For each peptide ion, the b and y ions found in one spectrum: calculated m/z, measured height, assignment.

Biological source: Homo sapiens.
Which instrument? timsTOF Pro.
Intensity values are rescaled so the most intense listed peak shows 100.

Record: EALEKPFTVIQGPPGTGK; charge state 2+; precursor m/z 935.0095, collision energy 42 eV
571.309; 100% <b(5)> / 459.256; 95% <y(5)> / 1298.710; 82% <y(13)> / 916.477; 76% <b(8)> / 556.309; 74% <y(6)> /
314.171; 73% <b(3)> / 443.214; 64% <b(4)> / 741.389; 59% <y(8)> / 362.203; 58% <y(4)> / 815.430; 56% <b(7)> /
1015.546; 47% <b(9)> / 1410.763; 38% <b(13)> / 854.473; 35% <y(9)> / 953.541; 33% <y(10)> / 613.330; 30% <y(7)> /
1313.710; 18% <b(12)>

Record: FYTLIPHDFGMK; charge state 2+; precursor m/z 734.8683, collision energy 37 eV
831.382; 100% <y(7)> / 311.139; 75% <b(2)> / 412.187; 65% <b(3)> / 335.175; 58% <y(3)> / 734.329; 45% <y(6)> /
1158.598; 26% <y(10)> / 987.493; 24% <b(8)> / 638.355; 23% <b(5)> / 735.408; 18% <b(6)> / 525.271; 17% <b(4)> /
597.270; 8% <y(5)> / 1057.550; 7% <y(9)> / 482.243; 7% <y(4)> / 944.466; 7% <y(8)>

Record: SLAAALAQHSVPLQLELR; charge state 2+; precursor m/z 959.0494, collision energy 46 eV
868.525; 100% <y(7)> / 414.235; 58% <b(5)> / 863.473; 58% <b(9)> / 598.356; 41% <b(7)> / 527.319; 38% <b(6)> /
343.198; 37% <b(4)> / 201.123; 35% <b(2)> / 1049.574; 33% <b(11)> / 967.594; 28% <y(8)> / 1319.743; 27% <y(11)> /
272.160; 25% <b(3)> / 288.203; 25% <y(2)> / 530.330; 18% <y(4)> / 658.388; 17% <y(5)> / 950.505; 17% <b(10)> /
1629.896; 15% <b(16)> / 1191.684; 14% <y(10)> / 1259.711; 14% <b(13)> / 1390.780; 13% <y(12)> / 417.246; 12% <y(3)> /
1500.853; 12% <b(15)> / 1054.625; 12% <y(9)> / 726.414; 7% <b(8)>

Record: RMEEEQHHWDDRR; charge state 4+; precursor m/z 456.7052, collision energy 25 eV
331.220; 100% <y(2)> / 417.191; 92% <b(3)> / 546.234; 92% <b(4)> / 675.277; 86% <b(5)> / 442.710; 85% <y(6)++> /
223.627; 79% <y(3)++> / 575.268; 71% <y(8)++> / 940.394; 71% <b(7)> / 511.239; 70% <y(7)++> / 539.230; 70% <b(8)++> /
561.274; 69% <y(4)> / 446.247; 63% <y(3)> / 374.180; 57% <y(5)++> / 803.335; 53% <b(6)> / 639.790; 48% <y(9)++> /
768.832; 44% <y(11)++> / 747.297; 42% <b(11)++> / 632.270; 28% <b(9)++> / 288.149; 24% <b(2)> / 689.783; 13% <b(10)++> /
747.353; 12% <y(5)>

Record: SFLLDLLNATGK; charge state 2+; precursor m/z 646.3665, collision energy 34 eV
348.192; 100% <b(3)> / 603.346; 92% <y(6)> / 831.457; 74% <y(8)> / 490.262; 63% <y(5)> / 376.219; 48% <y(4)> /
944.541; 41% <y(9)> / 716.430; 39% <y(7)> / 235.108; 30% <b(2)> / 689.387; 22% <b(6)> / 305.182; 20% <y(3)> /
576.303; 15% <b(5)> / 1057.625; 12% <y(10)> / 802.471; 6% <b(7)> / 461.276; 5% <b(4)>